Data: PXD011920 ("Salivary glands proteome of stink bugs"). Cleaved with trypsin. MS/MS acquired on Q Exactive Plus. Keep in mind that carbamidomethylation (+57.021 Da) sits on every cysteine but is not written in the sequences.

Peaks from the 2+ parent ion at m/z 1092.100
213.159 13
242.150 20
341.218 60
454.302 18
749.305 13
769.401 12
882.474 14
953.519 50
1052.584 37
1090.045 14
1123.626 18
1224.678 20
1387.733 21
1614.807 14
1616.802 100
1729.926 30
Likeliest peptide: VLQLINDYTAVALNYGIFR
Confidence: near certain, 99%
Modifications: none
Chemical formula: C102H159N25O28
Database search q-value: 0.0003
Observed mass: 2182.185 Da
Stretches of unproven order: V1-L2, N6-D7, N14-R19
Interpreted peaks:
b2: 213.16
internal LQ: 242.15
b3: 341.22
b4: 454.30
y6: 769.40
y7: 882.47
y8: 953.52
y9: 1052.58
y10: 1123.63
y11: 1224.68
y12: 1387.73
y14: 1616.80